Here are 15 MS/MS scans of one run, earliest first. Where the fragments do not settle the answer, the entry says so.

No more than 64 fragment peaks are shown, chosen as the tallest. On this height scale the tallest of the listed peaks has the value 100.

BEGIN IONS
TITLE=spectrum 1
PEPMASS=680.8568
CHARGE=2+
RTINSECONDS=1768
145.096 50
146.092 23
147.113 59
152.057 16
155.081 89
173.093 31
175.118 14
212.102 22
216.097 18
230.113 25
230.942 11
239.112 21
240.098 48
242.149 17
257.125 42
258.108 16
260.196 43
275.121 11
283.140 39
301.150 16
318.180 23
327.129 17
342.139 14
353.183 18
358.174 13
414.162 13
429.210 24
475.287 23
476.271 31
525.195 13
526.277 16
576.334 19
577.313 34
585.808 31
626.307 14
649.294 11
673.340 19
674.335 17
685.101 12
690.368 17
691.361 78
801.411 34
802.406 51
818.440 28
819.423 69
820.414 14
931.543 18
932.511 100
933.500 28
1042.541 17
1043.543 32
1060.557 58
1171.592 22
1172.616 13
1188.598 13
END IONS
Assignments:
| m/z | ion |
|---|---|
| 145.096 | a2 |
| 147.113 | y1 |
| 155.081 | b2-18 |
| 173.093 | b2 |
| 212.102 | int(TQ-18) |
| 216.097 | int(SQ) |
| 230.113 | int(TQ) |
| 242.149 | int(QL) |
| 257.125 | int(QQ) |
| 260.196 | y2 |
| 283.140 | b3-18 |
| 301.150 | b3 |
| 358.174 | int(TQQ) |
| 429.210 | b4 |
| 475.287 | y4 |
| 576.334 | y5 |
| 585.808 | y10-18^2 |
| 674.335 | y6-17 |
| 691.361 | y6 |
| 801.411 | y7-18 |
| 819.423 | y7 |
| 932.511 | y8 |
| 1042.541 | y9-18 |
| 1043.543 | y9-17 |
| 1060.557 | y9 |
| 1171.592 | y10-17 |
Leading candidate: ATQQLQN(deam)TSQLK
Est. probability: 0.75
Alternative assignments: ATQQLQNTSQ(deam)LK (0.20)
Positional isomers that this scan does not fully resolve.
Protein: Large ribosomal subunit protein uL29 (rpmC, Q1LI45)

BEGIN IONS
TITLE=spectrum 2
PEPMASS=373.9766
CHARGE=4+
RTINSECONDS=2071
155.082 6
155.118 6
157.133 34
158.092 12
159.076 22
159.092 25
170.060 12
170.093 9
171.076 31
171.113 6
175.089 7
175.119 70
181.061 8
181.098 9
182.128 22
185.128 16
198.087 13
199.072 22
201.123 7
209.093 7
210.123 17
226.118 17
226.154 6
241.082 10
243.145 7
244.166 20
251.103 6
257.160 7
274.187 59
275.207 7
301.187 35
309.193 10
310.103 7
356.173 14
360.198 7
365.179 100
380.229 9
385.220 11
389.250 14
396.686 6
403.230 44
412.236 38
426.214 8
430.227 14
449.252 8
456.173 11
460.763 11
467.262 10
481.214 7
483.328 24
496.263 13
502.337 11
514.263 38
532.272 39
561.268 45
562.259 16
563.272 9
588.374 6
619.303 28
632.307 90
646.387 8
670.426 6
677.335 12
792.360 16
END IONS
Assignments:
| m/z | ion |
|---|---|
| 210.123 | b2-18 |
| 275.207 | y2 |
| 309.193 | b3-18 |
| 380.229 | b4-18 |
| 389.250 | y3 |
| 403.230 | b8-18^2 |
| 412.236 | b8^2 |
| 449.252 | b5-18 |
| 460.763 | b9^2 |
| 467.262 | b5 |
| 502.337 | y4 |
| 670.426 | y6 |
Leading candidate: QVVAS(-h2o)IKDPAINKK
Est. probability: 0.30
Alternative assignments: QVVASIKD(-h2o)PAINKK (0.05)
Positional isomers that this scan does not fully resolve.

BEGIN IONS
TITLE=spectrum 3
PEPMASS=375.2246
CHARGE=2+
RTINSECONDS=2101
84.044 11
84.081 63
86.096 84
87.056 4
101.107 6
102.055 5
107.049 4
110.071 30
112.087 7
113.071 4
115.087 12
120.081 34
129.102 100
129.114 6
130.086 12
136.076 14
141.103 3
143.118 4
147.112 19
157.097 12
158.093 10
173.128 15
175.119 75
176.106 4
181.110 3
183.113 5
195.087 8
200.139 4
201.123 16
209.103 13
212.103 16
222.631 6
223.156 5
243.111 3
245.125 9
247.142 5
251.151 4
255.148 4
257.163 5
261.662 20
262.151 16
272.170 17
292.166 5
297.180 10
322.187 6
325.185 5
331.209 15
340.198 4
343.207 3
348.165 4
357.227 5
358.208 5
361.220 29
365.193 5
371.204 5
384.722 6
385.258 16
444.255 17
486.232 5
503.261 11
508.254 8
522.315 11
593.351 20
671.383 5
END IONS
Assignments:
| m/z | ion |
|---|---|
| 86.096 | imm L/I |
| 110.071 | imm H |
| 112.087 | imm R-17 |
| 129.102 | a2 |
| 129.114 | imm R |
| 157.097 | b2 |
| 158.093 | y1-17 |
| 175.119 | y1 |
| 181.110 | int(AH-28) |
| 200.139 | a3 |
| 209.103 | int(AH) |
| 223.156 | int(HI-28) |
| 251.151 | int(HI) |
| 255.148 | y2-17 |
| 261.662 | y4^2 |
| 272.170 | y2 |
| 297.180 | y5^2 |
| 322.187 | int(AHI) |
| 365.193 | b4 |
| 385.258 | y3 |
| 522.315 | y4 |
| 593.351 | y5 |
Leading candidate: GVAHIPR
Est. probability: 0.95
Elemental formula: C33H56N12O8
Bonds covered: 5 of 6
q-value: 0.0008
Protein: PNPLA domain-containing protein (Rmet_3553, Q1LHF1)
Peptide ends: one end was not made by the enzyme

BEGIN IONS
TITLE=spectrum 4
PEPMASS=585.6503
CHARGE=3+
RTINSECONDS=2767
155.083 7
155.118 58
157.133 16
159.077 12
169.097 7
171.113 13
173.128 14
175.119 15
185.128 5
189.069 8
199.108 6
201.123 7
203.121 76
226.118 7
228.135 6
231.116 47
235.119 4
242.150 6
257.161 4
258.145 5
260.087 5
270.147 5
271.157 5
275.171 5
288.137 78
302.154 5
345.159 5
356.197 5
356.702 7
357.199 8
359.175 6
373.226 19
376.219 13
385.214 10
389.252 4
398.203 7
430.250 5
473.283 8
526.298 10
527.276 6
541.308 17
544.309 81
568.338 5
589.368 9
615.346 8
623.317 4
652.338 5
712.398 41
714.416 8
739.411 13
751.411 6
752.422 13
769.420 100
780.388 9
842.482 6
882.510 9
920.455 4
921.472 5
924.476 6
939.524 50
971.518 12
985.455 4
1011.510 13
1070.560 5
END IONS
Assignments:
| m/z | ion |
|---|---|
| 175.119 | y1 |
| 271.157 | y5^2 |
| 541.308 | y5 |
| 739.411 | y7 |
Leading candidate: GQAPHPLAAATPTPTAPR as its M+1 isotope
Est. probability: 0.25

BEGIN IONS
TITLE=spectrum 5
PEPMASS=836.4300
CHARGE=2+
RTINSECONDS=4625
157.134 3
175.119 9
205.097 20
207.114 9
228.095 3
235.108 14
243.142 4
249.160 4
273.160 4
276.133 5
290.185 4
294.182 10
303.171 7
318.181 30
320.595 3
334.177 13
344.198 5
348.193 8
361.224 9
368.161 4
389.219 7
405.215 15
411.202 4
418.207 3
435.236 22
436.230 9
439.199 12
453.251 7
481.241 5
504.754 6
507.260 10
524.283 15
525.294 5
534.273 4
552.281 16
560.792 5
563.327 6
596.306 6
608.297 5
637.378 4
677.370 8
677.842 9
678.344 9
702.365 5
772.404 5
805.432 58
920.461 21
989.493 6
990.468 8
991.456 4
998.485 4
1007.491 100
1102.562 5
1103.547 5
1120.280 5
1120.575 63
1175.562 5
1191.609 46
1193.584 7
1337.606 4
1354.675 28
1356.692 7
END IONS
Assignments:
| m/z | ion |
|---|---|
| 175.119 | y1 |
| 205.097 | b2 |
| 207.114 | int(YA-28) |
| 235.108 | int(YA) |
| 290.185 | a3 |
| 318.181 | b3 |
| 334.177 | int(GIY) |
| 348.193 | int(IYA) |
| 389.219 | int(KPY) |
| 405.215 | int(GIYA) |
| 418.207 | y3-17 |
| 435.236 | y3 |
| 453.251 | a4 |
| 481.241 | b4 |
| 524.283 | a5 |
| 534.273 | b5-18 |
| 552.281 | b5 |
| 560.792 | y10^2 |
| 563.327 | y4 |
| 596.306 | y11^2 |
| 677.370 | y5 |
| 677.842 | y12^2 |
| 678.344 | y12^2+i |
| 805.432 | y7 |
| 920.461 | y8 |
| 990.468 | y9-17 |
| 1007.491 | y9 |
| 1102.562 | y10-18 |
| 1103.547 | y10-17 |
| 1120.575 | y10 |
| 1191.609 | y11 |
| 1354.675 | y12 |
Leading candidate: FGIYAISDGANKPYR
Est. probability: 0.99
Elemental formula: C77H114N20O22
Bonds covered: 11 of 14
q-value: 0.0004
Protein: NADH-quinone oxidoreductase subunit D (nuoD, Q1LPW0)
Peptide ends: one end was not made by the enzyme

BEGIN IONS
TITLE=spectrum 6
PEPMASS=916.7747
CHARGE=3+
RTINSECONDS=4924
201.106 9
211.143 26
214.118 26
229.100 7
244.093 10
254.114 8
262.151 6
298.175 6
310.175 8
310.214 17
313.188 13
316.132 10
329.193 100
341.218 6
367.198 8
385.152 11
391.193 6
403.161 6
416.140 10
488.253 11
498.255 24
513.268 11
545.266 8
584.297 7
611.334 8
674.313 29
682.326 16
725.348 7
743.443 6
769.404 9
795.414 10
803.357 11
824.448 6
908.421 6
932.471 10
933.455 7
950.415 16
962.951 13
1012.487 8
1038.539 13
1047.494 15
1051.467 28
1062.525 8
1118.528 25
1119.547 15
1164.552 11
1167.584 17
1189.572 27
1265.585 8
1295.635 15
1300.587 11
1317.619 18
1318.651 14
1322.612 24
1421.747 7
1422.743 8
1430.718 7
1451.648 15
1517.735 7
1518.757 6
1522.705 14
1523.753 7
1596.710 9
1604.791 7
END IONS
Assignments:
| m/z | ion |
|---|---|
| 310.214 | int(PIV) |
| 329.193 | y3 |
| 416.140 | b4 |
| 545.266 | y5 |
| 584.297 | y11^2 |
| 682.326 | y6 |
| 725.348 | b7 |
| 795.414 | y7 |
| 962.951 | y18^2 |
| 1012.487 | y19^2 |
| 1038.539 | y10 |
| 1167.584 | y11 |
| 1295.635 | y12 |
Leading candidate: GDNEPIVVGEDTNIQEGSVLHTDPGR
Est. probability: 0.90
Elemental formula: C114H182N34O45
Bonds covered: 10 of 25
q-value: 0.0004
Protein: Carbonic anhydrase/acetyltransferase, isoleucine patch superfamily (paaY, Q1LPI1)

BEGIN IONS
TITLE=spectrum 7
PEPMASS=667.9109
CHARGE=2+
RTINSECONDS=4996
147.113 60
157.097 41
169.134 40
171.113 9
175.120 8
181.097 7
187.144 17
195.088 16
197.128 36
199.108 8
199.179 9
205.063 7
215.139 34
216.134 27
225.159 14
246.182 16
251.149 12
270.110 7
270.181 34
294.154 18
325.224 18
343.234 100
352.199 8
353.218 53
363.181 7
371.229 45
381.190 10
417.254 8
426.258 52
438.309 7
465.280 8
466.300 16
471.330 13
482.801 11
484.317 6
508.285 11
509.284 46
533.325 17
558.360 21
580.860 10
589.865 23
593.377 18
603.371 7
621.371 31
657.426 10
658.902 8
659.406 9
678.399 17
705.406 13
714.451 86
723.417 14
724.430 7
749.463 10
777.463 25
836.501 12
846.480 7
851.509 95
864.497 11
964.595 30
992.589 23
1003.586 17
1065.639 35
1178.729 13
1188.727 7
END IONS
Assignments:
| m/z | ion |
|---|---|
| 147.113 | y1 |
| 157.097 | b2 |
| 169.134 | int(PV-28) |
| 187.144 | int(LT-28) |
| 195.088 | int(HG) |
| 197.128 | int(PV) |
| 215.139 | int(LT) |
| 216.134 | int(SK) |
| 246.182 | y2 |
| 251.149 | int(LH) |
| 270.181 | b3 |
| 294.154 | int(HGV) |
| 325.224 | y3-18 |
| 343.234 | y3 |
| 352.199 | int(TLH) |
| 353.218 | b4-18 |
| 371.229 | b4 |
| 381.190 | int(HGVS) |
| 417.254 | y8-18^2 |
| 426.258 | y8^2 |
| 465.280 | int(LTLH) |
| 466.300 | b5-18 |
| 471.330 | y4 |
| 482.801 | y9^2 |
| 484.317 | b5 |
| 533.325 | y10^2 |
| 558.360 | y5 |
| 580.860 | y11-18^2 |
| 589.865 | y11^2 |
| 593.377 | a6 |
| 621.371 | b6 |
| 657.426 | y6 |
| 658.902 | p-18^2 |
| 659.406 | p-18^2+i |
| 678.399 | b7 |
| 714.451 | y7 |
| 749.463 | a8 |
| 777.463 | b8 |
| 836.501 | a9 |
| 846.480 | b9-18 |
| 851.509 | y8 |
| 864.497 | b9 |
| 964.595 | y9 |
| 992.589 | b10 |
| 1065.639 | y10 |
| 1178.729 | y11 |
Leading candidate: GVLTLHGVSKPVK
Est. probability: 0.99
Elemental formula: C61H107N17O16
Bonds covered: 11 of 12
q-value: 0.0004
Protein: Polyprenyl-pyrophosphate binding protein (yceI, Q1LJ50)
Peptide ends: one end was not made by the enzyme

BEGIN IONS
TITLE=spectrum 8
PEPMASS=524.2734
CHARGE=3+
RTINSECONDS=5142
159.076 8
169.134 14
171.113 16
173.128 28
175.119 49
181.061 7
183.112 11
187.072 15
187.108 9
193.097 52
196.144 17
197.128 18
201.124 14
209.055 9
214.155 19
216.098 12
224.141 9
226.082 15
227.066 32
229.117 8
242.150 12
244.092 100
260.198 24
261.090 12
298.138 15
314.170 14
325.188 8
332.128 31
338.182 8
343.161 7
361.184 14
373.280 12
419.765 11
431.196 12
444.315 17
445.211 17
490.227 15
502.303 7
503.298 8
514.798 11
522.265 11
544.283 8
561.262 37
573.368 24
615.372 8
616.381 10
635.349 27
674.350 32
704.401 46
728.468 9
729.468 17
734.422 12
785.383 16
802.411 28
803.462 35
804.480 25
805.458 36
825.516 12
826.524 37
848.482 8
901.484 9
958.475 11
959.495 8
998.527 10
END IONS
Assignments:
| m/z | ion |
|---|---|
| 159.076 | a2 |
| 175.119 | y1 |
| 187.072 | b2 |
| 361.184 | y3 |
| 490.227 | y4 |
| 561.262 | y5 |
| 674.350 | y6 |
| 785.383 | y7-17 |
| 802.411 | y7 |
| 901.484 | y8 |
| 998.527 | y9 |
Leading candidate: ADLSVSPVQLAEADR
Est. probability: 0.99
Elemental formula: C66H111N19O25
Bonds covered: 9 of 14
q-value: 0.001
Protein: LysM domain-containing protein (Rmet_3566, Q1LHD8)
Peptide ends: one end was not made by the enzyme

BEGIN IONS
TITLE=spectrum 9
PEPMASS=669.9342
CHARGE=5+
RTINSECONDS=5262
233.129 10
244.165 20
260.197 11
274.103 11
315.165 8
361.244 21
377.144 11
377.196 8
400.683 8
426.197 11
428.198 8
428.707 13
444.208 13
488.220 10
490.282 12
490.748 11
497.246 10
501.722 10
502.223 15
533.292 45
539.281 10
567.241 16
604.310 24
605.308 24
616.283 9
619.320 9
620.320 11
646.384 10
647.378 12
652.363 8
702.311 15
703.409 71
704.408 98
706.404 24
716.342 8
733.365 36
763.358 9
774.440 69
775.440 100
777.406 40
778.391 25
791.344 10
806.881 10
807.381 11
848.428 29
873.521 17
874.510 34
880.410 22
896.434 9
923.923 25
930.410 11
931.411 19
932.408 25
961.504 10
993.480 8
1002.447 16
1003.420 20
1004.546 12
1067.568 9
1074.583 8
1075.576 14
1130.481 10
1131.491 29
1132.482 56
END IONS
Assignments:
| m/z | ion |
|---|---|
| 377.196 | y3 |
| 490.282 | y4 |
| 490.748 | b11^2 |
| 497.246 | y8^2 |
| 604.310 | b13^2 |
| 605.308 | y5 |
| 716.342 | y6-17 |
| 733.365 | y6 |
| 807.381 | b9-17 |
| 896.434 | y7 |
| 993.480 | y8 |
| 1075.576 | b12-18 |
Leading candidate: GAHAGK(cam)SASVGLNIELPHEQQGNPYQDIAMR
Est. probability: 0.20
Alternative assignments: GAH(cam)AGKSASVGLNIELPHEQQGNPYQDIAMR (0.05); (cam)-GAHAGKSASVGLNIELPHEQQGNPYQDIAMR (0.05)
Positional isomers that this scan does not fully resolve.

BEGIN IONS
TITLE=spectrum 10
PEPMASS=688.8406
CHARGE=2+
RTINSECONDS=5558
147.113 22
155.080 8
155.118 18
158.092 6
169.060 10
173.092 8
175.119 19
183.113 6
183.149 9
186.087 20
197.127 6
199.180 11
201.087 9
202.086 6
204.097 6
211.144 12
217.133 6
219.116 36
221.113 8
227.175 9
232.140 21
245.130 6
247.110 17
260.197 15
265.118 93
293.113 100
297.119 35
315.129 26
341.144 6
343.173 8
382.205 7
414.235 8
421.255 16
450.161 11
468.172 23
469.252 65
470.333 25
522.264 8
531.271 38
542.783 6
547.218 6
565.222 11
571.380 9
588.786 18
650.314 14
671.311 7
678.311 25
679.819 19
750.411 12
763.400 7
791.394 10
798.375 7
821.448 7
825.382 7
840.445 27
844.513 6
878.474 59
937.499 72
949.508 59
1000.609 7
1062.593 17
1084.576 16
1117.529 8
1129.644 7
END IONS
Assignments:
| m/z | ion |
|---|---|
| 147.113 | y1 |
| 260.197 | y2 |
| 265.118 | a2 |
| 293.113 | b2 |
| 468.172 | int(PGD(-h2o)DT) |
| 469.252 | y9^2 |
| 470.333 | y4 |
| 542.783 | y10^2 |
| 565.222 | int(PGD(-h2o)DTP) |
| 571.380 | y5 |
| 840.445 | y8 |
| 937.499 | y9 |
Leading candidate: YEFPGD(-h2o)DTPIIK
Est. probability: 0.40
Alternative assignments: YEFPGDD(-h2o)TPIIK (0.40)
Positional isomers that this scan does not fully resolve.
Protein: Elongation factor Tu (tuf1, Q1LI13)

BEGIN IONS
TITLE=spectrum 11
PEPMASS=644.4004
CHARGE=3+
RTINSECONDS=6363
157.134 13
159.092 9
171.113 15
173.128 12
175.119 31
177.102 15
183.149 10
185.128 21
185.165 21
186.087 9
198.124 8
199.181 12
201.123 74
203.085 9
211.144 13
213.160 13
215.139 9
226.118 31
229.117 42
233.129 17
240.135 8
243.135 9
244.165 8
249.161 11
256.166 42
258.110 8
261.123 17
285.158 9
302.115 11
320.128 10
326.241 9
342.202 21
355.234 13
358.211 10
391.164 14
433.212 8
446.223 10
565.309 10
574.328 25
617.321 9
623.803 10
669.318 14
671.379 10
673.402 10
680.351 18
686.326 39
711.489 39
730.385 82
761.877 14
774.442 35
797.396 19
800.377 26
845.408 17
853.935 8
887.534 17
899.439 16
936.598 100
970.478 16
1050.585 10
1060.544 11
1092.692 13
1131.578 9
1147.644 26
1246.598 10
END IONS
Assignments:
| m/z | ion |
|---|---|
| 175.119 | y1 |
| 256.166 | b3 |
| 355.234 | b4 |
| 711.489 | y6 |
| 936.598 | y8 |
| 1092.692 | y10 |
Leading candidate: AALVLIEQGVPQPIVVKR as its M+1 isotope
Est. probability: 0.80

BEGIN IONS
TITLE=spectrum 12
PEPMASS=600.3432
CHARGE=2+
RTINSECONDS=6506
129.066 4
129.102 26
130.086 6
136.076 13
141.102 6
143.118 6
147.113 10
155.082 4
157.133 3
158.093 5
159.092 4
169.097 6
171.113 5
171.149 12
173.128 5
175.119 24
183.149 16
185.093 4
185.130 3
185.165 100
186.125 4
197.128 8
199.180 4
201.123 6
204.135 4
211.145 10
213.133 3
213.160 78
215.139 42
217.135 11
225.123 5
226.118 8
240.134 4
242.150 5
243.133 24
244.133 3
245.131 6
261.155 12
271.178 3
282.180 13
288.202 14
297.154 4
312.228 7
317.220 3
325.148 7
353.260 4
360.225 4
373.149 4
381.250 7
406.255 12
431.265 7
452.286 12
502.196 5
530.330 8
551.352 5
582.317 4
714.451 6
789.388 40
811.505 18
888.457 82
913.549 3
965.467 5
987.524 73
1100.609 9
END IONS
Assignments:
| m/z | ion |
|---|---|
| 129.066 | int(GA) |
| 158.093 | y1-17 |
| 175.119 | y1 |
| 185.165 | a2 |
| 213.160 | b2 |
| 215.139 | int(EL-28) |
| 225.123 | int(EL-18) |
| 243.133 | int(EL) |
| 271.178 | y2-17 |
| 288.202 | y2 |
| 312.228 | b3 |
| 325.148 | int(VN(-nh3)GA) |
| 373.149 | int(N(-nh3)GAF) |
| 789.388 | y7 |
| 888.457 | y8 |
| 987.524 | y9 |
| 1100.609 | y10 |
Leading candidate: VLVVN(-nh3)GAFELR
Est. probability: 0.70

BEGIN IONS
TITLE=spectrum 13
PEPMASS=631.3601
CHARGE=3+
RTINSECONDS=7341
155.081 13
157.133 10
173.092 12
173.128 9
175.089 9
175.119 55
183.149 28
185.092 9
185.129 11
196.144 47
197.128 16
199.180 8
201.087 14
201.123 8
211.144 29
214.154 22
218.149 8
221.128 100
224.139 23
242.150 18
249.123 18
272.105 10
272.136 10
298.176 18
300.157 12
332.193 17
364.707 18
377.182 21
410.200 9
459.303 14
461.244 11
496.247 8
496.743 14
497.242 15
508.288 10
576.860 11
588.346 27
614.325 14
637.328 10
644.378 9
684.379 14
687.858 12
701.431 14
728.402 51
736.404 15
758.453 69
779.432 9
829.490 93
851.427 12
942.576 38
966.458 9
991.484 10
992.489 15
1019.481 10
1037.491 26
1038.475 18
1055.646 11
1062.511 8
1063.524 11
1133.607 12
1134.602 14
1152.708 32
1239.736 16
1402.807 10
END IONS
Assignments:
| m/z | ion |
|---|---|
| 157.133 | int(IA-28) |
| 175.119 | y1 |
| 183.149 | int(PL-28) |
| 185.092 | int(SP) |
| 185.129 | int(IA) |
| 211.144 | int(PL) |
| 214.154 | int(QL-28) |
| 221.128 | a2 |
| 242.150 | int(QL) |
| 249.123 | b2 |
| 298.176 | int(SPL) |
| 300.157 | int(GIE) |
| 377.182 | b3 |
| 459.303 | y3 |
| 576.860 | y10^2 |
| 588.346 | y4 |
| 701.431 | y5 |
| 758.453 | y6 |
| 829.490 | y7 |
| 942.576 | y8 |
| 1152.708 | y10 |
| 1239.736 | y11 |
| 1402.807 | y12 |
Leading candidate: TFQLYSPLIAGIEVK(cam)R
Est. probability: 0.75

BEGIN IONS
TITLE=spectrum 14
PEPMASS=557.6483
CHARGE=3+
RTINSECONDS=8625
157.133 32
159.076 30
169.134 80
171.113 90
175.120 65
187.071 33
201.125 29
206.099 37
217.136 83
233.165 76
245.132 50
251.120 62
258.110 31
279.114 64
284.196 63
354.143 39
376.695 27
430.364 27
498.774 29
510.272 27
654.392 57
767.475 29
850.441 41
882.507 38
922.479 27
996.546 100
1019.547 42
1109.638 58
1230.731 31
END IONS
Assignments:
| m/z | ion |
|---|---|
| 171.113 | b2 |
| 284.196 | b3 |
| 498.774 | y9^2 |
| 654.392 | y6 |
| 767.475 | y7 |
| 882.507 | y8 |
| 996.546 | y9 |
| 1109.638 | y10 |
Leading candidate: GLLMFINDIHSLGLK
Est. probability: 0.99
Elemental formula: C77H127N19O20S
Bonds covered: 7 of 14
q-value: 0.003
Protein: ABC-type transporter, periplasmic component (Rmet_3518, Q1LHI6)
Peptide ends: one end was not made by the enzyme

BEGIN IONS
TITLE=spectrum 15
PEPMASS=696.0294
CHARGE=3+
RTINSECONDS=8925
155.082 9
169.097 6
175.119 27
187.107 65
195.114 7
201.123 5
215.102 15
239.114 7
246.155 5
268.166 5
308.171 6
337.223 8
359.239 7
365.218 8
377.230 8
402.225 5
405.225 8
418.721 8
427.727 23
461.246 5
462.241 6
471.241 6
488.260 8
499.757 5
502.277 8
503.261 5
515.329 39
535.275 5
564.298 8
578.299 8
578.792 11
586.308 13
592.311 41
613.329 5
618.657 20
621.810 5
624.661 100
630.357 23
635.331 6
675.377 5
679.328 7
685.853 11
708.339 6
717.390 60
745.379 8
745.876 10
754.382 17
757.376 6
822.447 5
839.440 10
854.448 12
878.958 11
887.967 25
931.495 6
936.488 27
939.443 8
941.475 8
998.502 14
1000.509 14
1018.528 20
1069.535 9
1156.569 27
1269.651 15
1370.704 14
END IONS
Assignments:
| m/z | ion |
|---|---|
| 155.082 | int(PG) |
| 175.119 | y1 |
| 187.107 | a2 |
| 195.114 | int(PP) |
| 201.123 | int(IS) |
| 215.102 | b2 |
| 239.114 | int(HT) |
| 246.155 | y2 |
| 268.166 | int(PGL) |
| 308.171 | int(GLH) |
| 359.239 | y3 |
| 365.218 | int(PPGL) |
| 405.225 | int(PGLH) |
| 418.721 | y8-18^2 |
| 427.727 | y8^2 |
| 462.241 | y9-18^2 |
| 471.241 | y9^2 |
| 499.757 | y10^2 |
| 502.277 | int(PPGLH) |
| 515.329 | y5 |
| 535.275 | y11^2 |
| 564.298 | b12-18^2 |
| 578.792 | y12^2 |
| 592.311 | y18^3 |
| 613.329 | y6-17 |
| 624.661 | y19^3 |
| 630.357 | y6 |
| 635.331 | y13^2 |
| 685.853 | y14^2 |
| 717.390 | y7 |
| 745.379 | y15-18^2 |
| 745.876 | y15-17^2 |
| 754.382 | y15^2 |
| 839.440 | y17^2 |
| 854.448 | y8 |
| 878.958 | y18-18^2 |
| 887.967 | y18^2 |
| 936.488 | y19^2 |
| 941.475 | y9 |
| 998.502 | y10 |
| 1069.535 | y11 |
| 1156.569 | y12 |
| 1269.651 | y13 |
| 1370.704 | y14 |
Leading candidate: DVPPGLHTISAGSHSDGVIAR
Est. probability: 0.99
Elemental formula: C89H144N28O30
Bonds covered: 17 of 20
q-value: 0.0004
Protein: Phospholipid-binding protein (ybhB, Q1LRC1)
Peptide ends: one end was not made by the enzyme

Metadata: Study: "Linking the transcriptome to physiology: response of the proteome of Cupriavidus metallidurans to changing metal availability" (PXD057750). This one is from Cupriavidus metallidurans CH34. Conditions of this sample: medium: Tris-buffered mineral salt medium with sodium gluconate. Peptides were generated by digestion with trypsin. For these measurements the instrument was Orbitrap Exploris 480 and fragmentation was done by HCD.